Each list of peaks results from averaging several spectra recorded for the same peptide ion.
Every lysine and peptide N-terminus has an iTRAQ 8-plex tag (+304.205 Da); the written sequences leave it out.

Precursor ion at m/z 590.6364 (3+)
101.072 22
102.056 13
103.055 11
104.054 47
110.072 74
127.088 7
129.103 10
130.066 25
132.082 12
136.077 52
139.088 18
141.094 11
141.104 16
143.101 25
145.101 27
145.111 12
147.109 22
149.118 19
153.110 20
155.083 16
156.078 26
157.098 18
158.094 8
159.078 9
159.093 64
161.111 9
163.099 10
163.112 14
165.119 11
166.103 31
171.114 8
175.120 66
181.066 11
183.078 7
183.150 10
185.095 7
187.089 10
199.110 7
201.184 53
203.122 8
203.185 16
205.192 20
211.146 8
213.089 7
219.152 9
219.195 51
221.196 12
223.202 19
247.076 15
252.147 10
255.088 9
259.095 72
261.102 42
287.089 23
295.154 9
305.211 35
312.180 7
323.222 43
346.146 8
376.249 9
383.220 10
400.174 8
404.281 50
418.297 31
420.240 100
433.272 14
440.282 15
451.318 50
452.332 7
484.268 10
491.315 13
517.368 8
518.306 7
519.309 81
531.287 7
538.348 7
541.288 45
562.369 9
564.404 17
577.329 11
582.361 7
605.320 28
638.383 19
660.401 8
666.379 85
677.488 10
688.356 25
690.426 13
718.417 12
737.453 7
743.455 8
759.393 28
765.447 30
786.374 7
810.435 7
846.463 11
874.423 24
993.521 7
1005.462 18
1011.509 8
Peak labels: 175.120 is y1; 312.180 is y2; 383.220 is y3; 484.268 is y4; 541.288 is y5; 688.356 is y6; 759.393 is y7; 874.423 is y8; 1005.462 is y9; 420.240 is b1; 519.309 is b2; 666.379 is b3; 765.447 is b4; 1011.509 is b6; 158.094 is y1-NH3; 295.154 is y2-NH3; 993.521 is b6-H2O; 491.315 is a2; 638.383 is a3; 737.453 is a4; 346.146 is internal-VMD; 104.054 is Imm-M; 110.072 is Imm-H; 305.211 is whole tag
Plausible peptides: {"DVFVMDAFGTAHR": "99%"}
Modifications: only the fixed ones
Chemical formula: C72[13C]7H120N21[15N]O22S
Source protein: Phosphoglycerate kinase (pgk, P0A799)

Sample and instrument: Biological source: Escherichia coli. Fragmentation | HCD.